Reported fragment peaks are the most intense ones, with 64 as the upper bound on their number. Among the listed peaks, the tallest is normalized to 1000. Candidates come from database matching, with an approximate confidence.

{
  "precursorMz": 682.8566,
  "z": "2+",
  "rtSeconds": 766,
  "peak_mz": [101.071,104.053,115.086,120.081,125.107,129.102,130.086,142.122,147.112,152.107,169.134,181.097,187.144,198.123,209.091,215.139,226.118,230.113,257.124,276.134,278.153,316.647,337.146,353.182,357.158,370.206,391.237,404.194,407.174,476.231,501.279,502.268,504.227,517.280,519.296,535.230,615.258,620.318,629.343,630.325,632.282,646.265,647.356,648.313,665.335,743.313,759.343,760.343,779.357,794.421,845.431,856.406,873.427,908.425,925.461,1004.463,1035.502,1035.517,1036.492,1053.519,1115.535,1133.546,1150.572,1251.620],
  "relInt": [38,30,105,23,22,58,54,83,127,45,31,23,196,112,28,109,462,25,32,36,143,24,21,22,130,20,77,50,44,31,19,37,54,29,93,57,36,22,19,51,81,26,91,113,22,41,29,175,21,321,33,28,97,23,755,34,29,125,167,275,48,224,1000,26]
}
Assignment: LTPQMFQQLMK, 99%
Mods: none | Cleavages seen: 10 of 10 | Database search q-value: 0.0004 | Measured neutral mass: 1363.699 Da | Residues the ladder does not order: none
Peak identities: 147.112 y1 +K; 278.153 y2 +M; 391.237 y3 +L; 519.296 y4 +Q; 647.356 y5 +Q; 794.421 y6 +F; 925.461 y7 +M; 1053.519 y8 +Q; 1150.572 y9 +P; 1251.620 y10 +T; 215.139 b2 +LT; 129.102 y1-18; 130.086 y1-17; 502.268 y4-17; 630.325 y5-17; 1036.492 y8-17; 1133.546 y9-17; 187.144 a2; 198.123 int. PQ-28; 226.118 int. PQ; 257.124 int. QQ; 276.134 int. FQ; 357.158 int. PQM; 370.206 int. QQL; 404.194 int. FQQ; 407.174 int. QMF; 504.227 int. PQMF; 517.280 int. FQQL; 535.230 int. QMFQ; 632.282 int. PQMFQ; 760.343 int. PQMFQQ; 101.071 imm. Q; 104.053 imm. M; 120.081 imm. F

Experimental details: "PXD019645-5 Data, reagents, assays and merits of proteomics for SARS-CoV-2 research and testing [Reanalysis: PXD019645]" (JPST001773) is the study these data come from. For digestion, trypsin was used. The measurements were made on Orbitrap Fusion Lumos.